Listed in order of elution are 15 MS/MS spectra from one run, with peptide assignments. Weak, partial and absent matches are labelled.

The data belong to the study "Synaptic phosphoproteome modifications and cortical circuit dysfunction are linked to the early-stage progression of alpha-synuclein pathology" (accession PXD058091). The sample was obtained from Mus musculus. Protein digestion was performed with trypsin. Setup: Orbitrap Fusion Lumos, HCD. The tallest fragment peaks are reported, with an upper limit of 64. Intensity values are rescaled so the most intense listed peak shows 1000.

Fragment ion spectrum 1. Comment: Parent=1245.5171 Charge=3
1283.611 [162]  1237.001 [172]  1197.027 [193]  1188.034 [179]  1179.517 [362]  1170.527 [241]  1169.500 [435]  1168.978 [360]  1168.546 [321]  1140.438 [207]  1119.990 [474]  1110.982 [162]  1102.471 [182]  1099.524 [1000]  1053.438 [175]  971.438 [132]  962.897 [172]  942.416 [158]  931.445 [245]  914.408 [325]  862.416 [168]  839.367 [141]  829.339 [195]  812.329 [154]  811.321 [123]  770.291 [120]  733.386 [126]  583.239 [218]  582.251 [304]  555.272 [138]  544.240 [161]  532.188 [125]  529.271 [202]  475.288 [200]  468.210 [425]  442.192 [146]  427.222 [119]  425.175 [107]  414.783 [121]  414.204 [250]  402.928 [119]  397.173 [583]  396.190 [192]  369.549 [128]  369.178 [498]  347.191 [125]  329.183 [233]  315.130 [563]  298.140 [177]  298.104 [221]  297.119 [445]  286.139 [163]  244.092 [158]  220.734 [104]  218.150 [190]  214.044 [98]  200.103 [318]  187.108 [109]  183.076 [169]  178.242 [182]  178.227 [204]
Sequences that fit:
- QADVADQQTTELPAENGETENQS(+79.97)PAS(+79.97)EEEKEAK selected as M+1 - likely
- QADVADQQTTELPAENGET(+79.97)ENQSPAS(+79.97)EEEKEAK selected as M+1 - long shot
Protein's organism: Mus musculus
Annotated peaks (first sequence): b2-NH3 183.076; b2 200.103; y2 218.150; internal-DQ 244.092; internal-ADV 286.139; b3-H2O 297.119; b3-NH3 298.104; internal-PAE 298.140; b3 315.130; y3-H2O 329.183; y3 347.191; b4-H2O 396.190; b4-NH3 397.173; b4 414.204; b5-NH3 468.210; y4 475.288; b6-H2O 582.251; b6-NH3 583.239; y6 733.386; b8-NH3 839.367; y7 862.416; y8-H3PO4 931.445; y17-H3PO4++ 962.897; y10-H3PO4 1099.524; b11-H2O 1169.500

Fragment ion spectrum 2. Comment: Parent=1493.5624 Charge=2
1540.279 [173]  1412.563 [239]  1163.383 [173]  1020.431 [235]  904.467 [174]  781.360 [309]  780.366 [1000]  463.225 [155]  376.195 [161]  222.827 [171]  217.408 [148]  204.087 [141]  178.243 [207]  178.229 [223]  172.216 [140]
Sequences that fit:
- GGGVWEPGTVNS(+79.97)QS(+79.97)S(+79.97)PWGSGNGANSGGSR - long shot
- GGGVWEPGT(+79.97)VNSQS(+79.97)S(+79.97)PWGSGNGANSGGSR - long shot
- GGGVWEPGT(+79.97)VNS(+79.97)QSS(+79.97)PWGSGNGANSGGSR - long shot
- GGGVWEPGTVNSQS(+79.97)S(+79.97)PWGS(+79.97)GNGANSGGSR - long shot
Annotated peaks (first sequence): y4 376.195; y5 463.225; y12 1020.431

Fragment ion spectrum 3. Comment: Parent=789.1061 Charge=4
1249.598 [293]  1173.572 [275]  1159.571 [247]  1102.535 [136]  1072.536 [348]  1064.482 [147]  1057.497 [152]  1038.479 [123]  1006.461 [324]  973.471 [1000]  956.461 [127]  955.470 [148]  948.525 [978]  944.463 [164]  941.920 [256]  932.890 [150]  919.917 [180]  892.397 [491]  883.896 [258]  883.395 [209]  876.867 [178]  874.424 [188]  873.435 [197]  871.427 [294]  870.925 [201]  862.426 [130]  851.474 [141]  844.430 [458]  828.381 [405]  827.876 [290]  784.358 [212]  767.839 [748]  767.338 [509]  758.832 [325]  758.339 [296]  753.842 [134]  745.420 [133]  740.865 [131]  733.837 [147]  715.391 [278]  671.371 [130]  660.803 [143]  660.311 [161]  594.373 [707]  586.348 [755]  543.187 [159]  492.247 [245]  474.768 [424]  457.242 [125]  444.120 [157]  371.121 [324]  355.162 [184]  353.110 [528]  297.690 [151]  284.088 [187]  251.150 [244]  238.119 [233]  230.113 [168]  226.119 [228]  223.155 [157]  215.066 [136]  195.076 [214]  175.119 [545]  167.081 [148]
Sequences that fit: not identified

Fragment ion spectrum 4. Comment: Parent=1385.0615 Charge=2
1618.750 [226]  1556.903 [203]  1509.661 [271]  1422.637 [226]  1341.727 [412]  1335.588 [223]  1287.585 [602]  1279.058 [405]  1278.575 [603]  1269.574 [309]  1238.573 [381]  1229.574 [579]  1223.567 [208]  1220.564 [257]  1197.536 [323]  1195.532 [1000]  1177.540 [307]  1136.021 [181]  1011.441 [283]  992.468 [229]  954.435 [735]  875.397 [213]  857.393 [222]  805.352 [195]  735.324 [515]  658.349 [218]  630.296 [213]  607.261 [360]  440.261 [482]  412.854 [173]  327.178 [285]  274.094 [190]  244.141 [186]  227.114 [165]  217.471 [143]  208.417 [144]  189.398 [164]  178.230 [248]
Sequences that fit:
- GNSLDSDEC(+57.02)S(+79.97)LSSGTQSSGC(+57.02)PVAESR selected as M+2 - long shot
- GNS(+79.97)LDSDEC(+57.02)SLSSGTQSSGC(+57.02)PVAESR selected as M+2 - long shot
- GNSLDS(+79.97)DEC(+57.02)SLSSGTQSSGC(+57.02)PVAESR selected as M+2 - long shot
Protein's organism: Mus musculus
Annotated peaks (first sequence): y2-H2O 244.141; y6 658.349; y8-H2O 857.393; y8 875.397; y11 1177.540; y12 1278.575; y13 1335.588; y14 1422.637; y15 1509.661

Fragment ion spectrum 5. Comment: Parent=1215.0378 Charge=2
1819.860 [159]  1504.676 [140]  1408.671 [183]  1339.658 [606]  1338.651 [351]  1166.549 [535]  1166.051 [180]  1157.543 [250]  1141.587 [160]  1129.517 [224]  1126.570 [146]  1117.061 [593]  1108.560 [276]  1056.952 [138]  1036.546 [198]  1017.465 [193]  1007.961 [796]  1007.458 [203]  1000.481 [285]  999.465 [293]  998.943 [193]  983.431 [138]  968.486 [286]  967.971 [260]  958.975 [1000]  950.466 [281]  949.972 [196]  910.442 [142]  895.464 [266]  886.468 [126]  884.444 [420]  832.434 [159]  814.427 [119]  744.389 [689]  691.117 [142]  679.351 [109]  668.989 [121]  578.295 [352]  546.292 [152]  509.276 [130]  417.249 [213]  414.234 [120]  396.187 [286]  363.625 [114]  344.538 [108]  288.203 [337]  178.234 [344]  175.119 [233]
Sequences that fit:
- SKTPPSNLS(+79.97)PIEDAS(+79.97)PTEELR selected as M+1 - likely
- SKTPPS(+79.97)NLSPIEDAS(+79.97)PTEELR selected as M+1 - long shot
Protein's organism: Mus musculus
Annotated peaks (first sequence): y1 175.119; y2 288.203; internal-PPSN 396.187; b4 414.234; y3 417.249; internal-PPSNL 509.276; y4 546.292; y6 744.389; y8-H3PO4 884.444; y9-H3PO4 999.465; y18-H3PO4++ 1007.458; y18-H3PO4++ 13C 1007.961; y12-H3PO4 1338.651; y12-H3PO4 13C 1339.658

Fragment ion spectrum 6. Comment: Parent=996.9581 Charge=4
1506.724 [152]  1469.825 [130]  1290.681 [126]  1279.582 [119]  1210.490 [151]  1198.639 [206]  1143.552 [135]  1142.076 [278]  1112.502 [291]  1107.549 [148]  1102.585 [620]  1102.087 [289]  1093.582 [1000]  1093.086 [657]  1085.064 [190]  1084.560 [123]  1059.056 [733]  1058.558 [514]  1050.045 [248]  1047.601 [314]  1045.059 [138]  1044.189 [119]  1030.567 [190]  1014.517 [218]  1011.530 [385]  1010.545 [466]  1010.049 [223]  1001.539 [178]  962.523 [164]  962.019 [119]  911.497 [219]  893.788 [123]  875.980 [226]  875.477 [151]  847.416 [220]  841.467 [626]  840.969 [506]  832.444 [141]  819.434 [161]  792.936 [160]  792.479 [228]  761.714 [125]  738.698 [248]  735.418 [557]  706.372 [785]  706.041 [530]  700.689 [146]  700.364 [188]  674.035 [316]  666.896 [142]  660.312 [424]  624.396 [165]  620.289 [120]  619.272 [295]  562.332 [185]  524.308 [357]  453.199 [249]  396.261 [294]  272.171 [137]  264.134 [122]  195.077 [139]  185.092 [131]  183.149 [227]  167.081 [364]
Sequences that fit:
- IAKT(+79.97)PS(+79.97)PPEEPSPLPS(+79.97)PTAS(+79.97)PNHTLAPASPAPVRPR - likely
- IAKT(+79.97)PS(+79.97)PPEEPS(+79.97)PLPSPTAS(+79.97)PNHTLAPASPAPVRPR - long shot
Annotated peaks (first sequence): y2 272.171; b4-H3PO4 396.261; internal-PPEE 453.199; y10++ 524.308; y5 624.396; b6-H3PO4 660.312; y13++ 666.896; y20+++ 706.372; y14++ 735.418; y7 792.479; y16-NH3++ 832.444; y16++ 840.969; y16++ 13C 841.467; y17-H3PO4++ 875.477; y17-H3PO4++ 13C 875.980; y20-H3PO4++ 1010.049; y20-H3PO4++ 13C 1010.545; y10-NH3 1030.567; y10 1047.601; y20-H2O++ 1050.045; y20++ 1059.056; b10-H3PO4 1112.502; y22-H3PO4++ 1142.076; y23-H3PO4++ 1198.639; b10 1210.490; y25-H3PO4++ 1290.681; y14 1469.825; b14-H3PO4 1506.724

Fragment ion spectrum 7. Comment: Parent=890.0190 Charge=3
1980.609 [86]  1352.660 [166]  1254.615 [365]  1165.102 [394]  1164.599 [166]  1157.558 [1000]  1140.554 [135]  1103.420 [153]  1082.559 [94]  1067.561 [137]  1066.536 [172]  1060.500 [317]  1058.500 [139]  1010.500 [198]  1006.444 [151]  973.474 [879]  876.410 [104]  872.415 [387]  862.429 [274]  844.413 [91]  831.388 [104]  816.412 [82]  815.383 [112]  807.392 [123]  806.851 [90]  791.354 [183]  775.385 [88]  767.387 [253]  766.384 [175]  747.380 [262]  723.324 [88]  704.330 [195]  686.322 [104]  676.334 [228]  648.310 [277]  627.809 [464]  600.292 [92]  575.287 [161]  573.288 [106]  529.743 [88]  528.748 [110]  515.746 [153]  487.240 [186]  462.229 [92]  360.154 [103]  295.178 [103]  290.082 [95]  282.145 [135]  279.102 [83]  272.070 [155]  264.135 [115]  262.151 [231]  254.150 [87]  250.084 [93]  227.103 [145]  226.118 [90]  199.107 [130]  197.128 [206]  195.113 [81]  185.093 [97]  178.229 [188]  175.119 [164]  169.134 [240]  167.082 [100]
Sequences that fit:
- EC(+57.02)SLS(+79.97)PKS(+79.97)TS(+79.97)PPPSPEVWAESR - long shot
- EC(+57.02)SLS(+79.97)PKST(+79.97)S(+79.97)PPPSPEVWAESR - long shot
- EC(+57.02)S(+79.97)LS(+79.97)PKSTS(+79.97)PPPSPEVWAESR - long shot
- EC(+57.02)S(+79.97)LSPKS(+79.97)TS(+79.97)PPPSPEVWAESR - long shot
Annotated peaks (first sequence): internal-PS-H2O 167.082; y1 175.119; internal-PS 185.093; internal-PP 195.113; internal-PE-CO 199.107; internal-PE 227.103; y2 262.151; internal-PPS-H2O 264.135; b2-H2O 272.070; internal-PPS 282.145; b2 290.082; y4 462.229; y8++ 487.240; y11++ 627.809; y5 648.310; y12++ 676.334; y6 747.380; y7 876.410; y8 973.474; y17++ 1006.444; y9 1060.500; y10 1157.558; y11 1254.615

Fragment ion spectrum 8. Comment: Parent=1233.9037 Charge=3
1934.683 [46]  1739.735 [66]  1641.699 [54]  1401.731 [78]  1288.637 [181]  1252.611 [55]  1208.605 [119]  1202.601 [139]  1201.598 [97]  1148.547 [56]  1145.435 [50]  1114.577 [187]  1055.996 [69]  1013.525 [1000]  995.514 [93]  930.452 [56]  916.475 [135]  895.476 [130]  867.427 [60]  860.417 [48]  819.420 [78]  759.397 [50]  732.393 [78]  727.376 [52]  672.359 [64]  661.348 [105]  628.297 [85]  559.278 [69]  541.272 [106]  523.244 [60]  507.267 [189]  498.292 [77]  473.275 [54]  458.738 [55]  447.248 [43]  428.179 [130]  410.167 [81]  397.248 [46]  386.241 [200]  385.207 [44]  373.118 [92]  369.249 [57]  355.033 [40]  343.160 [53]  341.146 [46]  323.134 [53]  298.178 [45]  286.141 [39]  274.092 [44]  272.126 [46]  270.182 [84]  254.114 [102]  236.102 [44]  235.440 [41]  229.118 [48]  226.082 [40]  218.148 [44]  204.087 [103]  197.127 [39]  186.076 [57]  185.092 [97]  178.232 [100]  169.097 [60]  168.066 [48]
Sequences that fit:
- VGIVEPSSATSGDSDDAAPSSSS(+79.97)ILSSTPPSASTSPAAK selected as M+1 - long shot
- VGIVEPSSATSGDSDDAAPSSS(+79.97)SILSSTPPSASTSPAAK selected as M+1 - long shot
- VGIVEPSSATSGDSDDAAPSS(+79.97)SSILSSTPPSASTSPAAK selected as M+1 - long shot
- VGIVEPSSATSGDSDDAAPS(+79.97)SSSILSSTPPSASTSPAAK selected as M+1 - long shot
Annotated peaks (first sequence): internal-AP 169.097; internal-PS 185.092; y2 218.148; internal-VE 229.118; internal-PSS-H2O 254.114; b3 270.182; internal-PSS 272.126; internal-STP 286.141; internal-PSSA 343.160; b4 369.249; y4 386.241; y10++ 458.738; y5 473.275; b5 498.292; y11++ 507.267; y7 661.348; y8 732.393; y9 819.420; y10 916.475; y11-H2O 995.514; y11 1013.525; y22++ 1055.996; y12 1114.577; y13 1201.598; y13 13C 1202.601; y14 1288.637; y15 1401.731; b18-H2O 1641.699

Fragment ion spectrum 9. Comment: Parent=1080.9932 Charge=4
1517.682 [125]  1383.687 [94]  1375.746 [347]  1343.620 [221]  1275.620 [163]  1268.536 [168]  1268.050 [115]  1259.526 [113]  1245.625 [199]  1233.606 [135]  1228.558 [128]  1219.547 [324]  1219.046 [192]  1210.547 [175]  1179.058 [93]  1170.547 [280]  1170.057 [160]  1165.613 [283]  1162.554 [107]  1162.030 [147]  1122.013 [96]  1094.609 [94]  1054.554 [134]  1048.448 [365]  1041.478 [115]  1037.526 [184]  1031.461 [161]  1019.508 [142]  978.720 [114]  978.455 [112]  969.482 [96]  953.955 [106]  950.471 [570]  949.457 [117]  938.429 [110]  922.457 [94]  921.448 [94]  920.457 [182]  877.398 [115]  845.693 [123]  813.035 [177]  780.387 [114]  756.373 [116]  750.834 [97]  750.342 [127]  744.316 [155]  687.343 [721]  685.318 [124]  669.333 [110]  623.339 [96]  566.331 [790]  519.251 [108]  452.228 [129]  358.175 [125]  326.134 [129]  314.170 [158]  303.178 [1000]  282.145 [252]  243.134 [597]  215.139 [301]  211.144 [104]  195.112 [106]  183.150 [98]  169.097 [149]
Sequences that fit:
- LEAPPS(+79.97)PSLGSGLGSKPLPPYPTEPSSPERS(+79.97)PPS(+79.97)PATDQR - toss-up
- LEAPPS(+79.97)PSLGSGLGSKPLPPYPTEPSS(+79.97)PERSPPS(+79.97)PATDQR - long shot
- LEAPPSPSLGSGLGSKPLPPYPTEPS(+79.97)SPERS(+79.97)PPS(+79.97)PATDQR - long shot
- LEAPPS(+79.97)PSLGSGLGSKPLPPYPTEPS(+79.97)SPERSPPS(+79.97)PATDQR - long shot
Annotated peaks (first sequence): internal-AP 169.097; internal-PL-CO 183.150; internal-PP 195.112; internal-PL 211.144; a2 215.139; b2 243.134; y2 303.178; b3 314.170; internal-PPY 358.175; y4 519.251; y6-H2O 669.333; internal-PPYPTE 685.318; y6 687.343; y13-H3PO4++ 750.342; y7-H3PO4 756.373; y9-H3PO4 950.471; y9 1048.448; y22-H2O++ 1268.050; y22-NH3++ 1268.536; b25++ 1275.620; b14 1343.620

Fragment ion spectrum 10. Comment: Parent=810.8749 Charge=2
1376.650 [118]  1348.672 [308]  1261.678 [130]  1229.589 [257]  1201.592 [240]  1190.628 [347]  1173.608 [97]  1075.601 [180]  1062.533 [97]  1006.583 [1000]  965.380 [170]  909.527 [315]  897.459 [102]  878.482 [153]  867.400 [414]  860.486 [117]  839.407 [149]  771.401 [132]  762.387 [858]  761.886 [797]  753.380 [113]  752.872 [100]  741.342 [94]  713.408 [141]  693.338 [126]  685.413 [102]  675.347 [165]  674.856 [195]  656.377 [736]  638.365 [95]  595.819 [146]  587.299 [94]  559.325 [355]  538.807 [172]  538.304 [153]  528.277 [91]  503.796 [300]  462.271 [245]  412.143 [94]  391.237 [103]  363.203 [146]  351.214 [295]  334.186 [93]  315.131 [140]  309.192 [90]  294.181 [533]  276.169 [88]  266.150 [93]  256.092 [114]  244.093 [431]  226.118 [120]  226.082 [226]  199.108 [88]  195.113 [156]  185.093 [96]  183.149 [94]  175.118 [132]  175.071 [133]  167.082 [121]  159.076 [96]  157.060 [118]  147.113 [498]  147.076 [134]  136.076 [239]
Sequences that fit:
- SSSADS(+79.97)PPRPPPAFK - near certain
Chemical formula: C68H106N19O25P
Precursor mass error: +0.5 ppm
Protein's organism: Mus musculus
Peptide ends: one end was not made by the enzyme
Annotated peaks: a2 147.076; y1 147.113; b2-H2O 157.060; internal-SA 159.076; b2 175.071; internal-PP 195.113; b3-H2O 244.093; internal-PPA 266.150; y2-H2O 276.169; y2 294.181; b4-H2O 315.131; internal-PPR 351.214; internal-PPPA 363.203; y4 462.271; y9++ 503.796; y10-H3PO4++ 538.304; y10-H3PO4++ 13C 538.807; y5 559.325; y10++ 587.299; y11-H3PO4++ 595.819; y6 656.377; y13-H3PO4++ 674.856; prec-H3PO4++ 761.886; prec-H3PO4++ 13C 762.387; b9-H3PO4 867.400; y8 909.527; b9 965.380; y9 1006.583; y10-H3PO4 1075.601; y11-H3PO4 1190.628; b13-H3PO4 1229.589; y12-H3PO4 1261.678; b14-H3PO4 1376.650

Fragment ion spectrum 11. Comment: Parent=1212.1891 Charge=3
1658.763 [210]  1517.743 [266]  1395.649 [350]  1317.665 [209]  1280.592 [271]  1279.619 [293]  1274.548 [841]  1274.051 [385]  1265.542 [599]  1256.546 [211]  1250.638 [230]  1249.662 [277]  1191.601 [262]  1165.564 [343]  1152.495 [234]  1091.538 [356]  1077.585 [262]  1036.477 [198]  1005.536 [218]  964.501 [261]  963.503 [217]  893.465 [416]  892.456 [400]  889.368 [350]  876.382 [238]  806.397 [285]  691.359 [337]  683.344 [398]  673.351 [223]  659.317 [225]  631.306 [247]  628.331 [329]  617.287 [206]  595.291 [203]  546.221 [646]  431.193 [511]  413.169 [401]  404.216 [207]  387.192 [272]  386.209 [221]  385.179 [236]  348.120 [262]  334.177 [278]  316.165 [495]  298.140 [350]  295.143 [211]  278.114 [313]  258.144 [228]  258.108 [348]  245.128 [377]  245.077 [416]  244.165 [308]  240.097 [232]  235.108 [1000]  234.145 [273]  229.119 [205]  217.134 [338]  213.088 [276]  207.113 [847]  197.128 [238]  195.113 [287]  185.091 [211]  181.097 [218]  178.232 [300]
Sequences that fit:
- SFVES(+79.97)VDEIPFADDVEDTYDDKTEDSSLQEK selected as M+2 - very likely
Chemical formula: C152H227N34O67P
Protein's organism: Mus musculus
Annotated peaks: a2 207.113; b2 235.108; y2-H2O 258.144; b3-H2O 316.165; b3 334.177; y3-H2O 386.209; y3-NH3 387.192; y3 404.216; internal-PFAD 431.193; internal-PFADD 546.221; b6-H3PO4 631.306; y6-H2O 673.351; y6 691.359; y7 806.397; y9 1036.477; y22-NH3++ 1265.542; y22++ 1274.051; y22++ 13C 1274.548; y11 1279.619; y14 1658.763

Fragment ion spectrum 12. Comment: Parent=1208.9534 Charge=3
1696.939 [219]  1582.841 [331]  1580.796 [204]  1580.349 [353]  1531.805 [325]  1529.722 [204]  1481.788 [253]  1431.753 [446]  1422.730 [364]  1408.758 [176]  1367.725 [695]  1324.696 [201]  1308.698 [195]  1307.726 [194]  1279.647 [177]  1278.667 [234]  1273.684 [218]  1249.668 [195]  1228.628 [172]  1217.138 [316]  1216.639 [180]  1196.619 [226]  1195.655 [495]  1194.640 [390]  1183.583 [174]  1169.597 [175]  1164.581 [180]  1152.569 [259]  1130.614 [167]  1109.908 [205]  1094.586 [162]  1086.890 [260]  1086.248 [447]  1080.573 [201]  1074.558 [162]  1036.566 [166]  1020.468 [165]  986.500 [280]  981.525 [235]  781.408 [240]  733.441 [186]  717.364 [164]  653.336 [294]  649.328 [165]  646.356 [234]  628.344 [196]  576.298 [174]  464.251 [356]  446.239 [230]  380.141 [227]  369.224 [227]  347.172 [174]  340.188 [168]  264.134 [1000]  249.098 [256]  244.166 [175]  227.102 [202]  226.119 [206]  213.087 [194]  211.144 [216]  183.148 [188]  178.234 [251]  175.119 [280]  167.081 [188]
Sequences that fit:
- VTS(+79.97)PPTVQSTISSSPIHQLSSTIGTYATLSPTKR selected as M+2 - long shot
- VT(+79.97)SPPTVQSTISSSPIHQLSSTIGTYATLSPTKR selected as M+2 - long shot
- VTSPPTVQS(+79.97)TISSSPIHQLSSTIGTYATLSPTKR selected as M+2 - long shot
- VTSPPT(+79.97)VQSTISSSPIHQLSSTIGTYATLSPTKR selected as M+2 - long shot
Annotated peaks (first sequence): y1 175.119; b5-H3PO4 464.251; y9 1036.566; y11 1194.640; y23++ 1216.639; y23++ 13C 1217.138; y12 1307.726; y13 1408.758; y27-NH3++ 1422.730; y15 1582.841

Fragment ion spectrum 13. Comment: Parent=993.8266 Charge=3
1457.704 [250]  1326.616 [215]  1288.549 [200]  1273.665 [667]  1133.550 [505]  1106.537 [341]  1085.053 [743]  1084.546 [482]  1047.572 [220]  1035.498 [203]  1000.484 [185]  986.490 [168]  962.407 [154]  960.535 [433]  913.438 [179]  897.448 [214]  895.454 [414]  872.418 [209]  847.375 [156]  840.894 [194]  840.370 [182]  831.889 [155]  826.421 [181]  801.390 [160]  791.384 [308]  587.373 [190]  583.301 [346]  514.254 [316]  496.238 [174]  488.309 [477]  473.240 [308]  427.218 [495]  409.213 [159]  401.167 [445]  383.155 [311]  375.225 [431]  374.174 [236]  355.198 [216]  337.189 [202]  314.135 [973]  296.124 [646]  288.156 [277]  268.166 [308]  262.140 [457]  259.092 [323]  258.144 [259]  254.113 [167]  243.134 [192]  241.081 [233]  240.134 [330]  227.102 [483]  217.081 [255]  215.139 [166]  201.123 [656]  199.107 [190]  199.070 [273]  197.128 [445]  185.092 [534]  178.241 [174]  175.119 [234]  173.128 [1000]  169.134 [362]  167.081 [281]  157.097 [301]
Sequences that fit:
- SLSPSELPVASVEKDS(+79.97)PESPFEVIIDK - very likely
- SLSPSELPVAS(+79.97)VEKDSPESPFEVIIDK - long shot
Chemical formula: C129H208N29O49P
Precursor mass error: +5.6 ppm
Protein's organism: Mus musculus
Peptide ends: one end was not made by the enzyme
Annotated peaks (first sequence): a2 173.128; b2 201.123; internal-VAS-H2O 240.134; internal-VAS 258.144; y2 262.140; internal-PVA 268.166; b3 288.156; internal-PSE-H2O 296.124; internal-PSE 314.135; internal-PVAS 355.198; internal-PFE 374.174; y3 375.225; internal-SPSE 401.167; internal-PSEL 427.218; internal-PFEV 473.240; y4 488.309; y5 587.373; y8 960.535; y18++ 1035.498; y9 1047.572; y20++ 1133.550; y11 1273.665

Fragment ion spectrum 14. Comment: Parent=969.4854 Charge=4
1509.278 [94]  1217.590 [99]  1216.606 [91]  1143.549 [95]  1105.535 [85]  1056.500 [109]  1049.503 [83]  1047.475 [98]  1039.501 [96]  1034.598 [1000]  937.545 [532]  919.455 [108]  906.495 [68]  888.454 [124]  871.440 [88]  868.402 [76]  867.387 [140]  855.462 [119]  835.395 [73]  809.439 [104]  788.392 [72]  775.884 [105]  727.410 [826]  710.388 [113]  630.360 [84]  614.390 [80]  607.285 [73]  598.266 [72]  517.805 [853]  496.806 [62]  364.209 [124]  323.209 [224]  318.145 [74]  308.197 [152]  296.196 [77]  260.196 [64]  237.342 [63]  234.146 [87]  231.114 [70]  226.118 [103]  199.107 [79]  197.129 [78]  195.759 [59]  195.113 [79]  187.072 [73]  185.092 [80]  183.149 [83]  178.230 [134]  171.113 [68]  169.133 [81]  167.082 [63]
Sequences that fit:
- FTSSQTQSPTPPKPPS(+79.97)PSFELGLSNFPPLPGAAGNLK selected as M+1 - long shot
- FTSSQTQSPT(+79.97)PPKPPSPSFELGLSNFPPLPGAAGNLK selected as M+1 - long shot
- FTSSQTQSPTPPKPPSPSFELGLS(+79.97)NFPPLPGAAGNLK selected as M+1 - long shot
- FTSSQTQSPTPPKPPSPS(+79.97)FELGLSNFPPLPGAAGNLK selected as M+1 - long shot
Annotated peaks (first sequence): internal-SP-H2O 167.082; internal-LG 171.113; internal-SP 185.092; internal-PP 195.113; internal-PT 199.107; internal-PGA 226.118; b2-H2O 231.114; y2 260.196; internal-PPL 308.197; b3-H2O 318.145; internal-PPK 323.209; y8++ 364.209; y11++ 517.805; y7 630.360; y8-NH3 710.388; y8 727.410; b8 867.387; y10 937.545; y11 1034.598; b10-H2O 1047.475

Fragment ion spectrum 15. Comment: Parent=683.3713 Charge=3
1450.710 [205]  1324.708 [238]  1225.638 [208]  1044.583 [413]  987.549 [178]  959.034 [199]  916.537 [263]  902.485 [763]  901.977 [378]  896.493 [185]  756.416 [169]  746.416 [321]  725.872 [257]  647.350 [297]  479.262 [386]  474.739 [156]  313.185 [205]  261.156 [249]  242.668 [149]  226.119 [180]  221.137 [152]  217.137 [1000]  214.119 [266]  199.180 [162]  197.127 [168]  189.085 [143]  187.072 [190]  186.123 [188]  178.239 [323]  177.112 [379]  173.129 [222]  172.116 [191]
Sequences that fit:
- MLAEDELRDAVLLVFANK selected as M+1 - long shot
Annotated peaks: a2 217.137; y2 261.156; y4 479.262; y16++ 901.977; y16++ 13C 902.485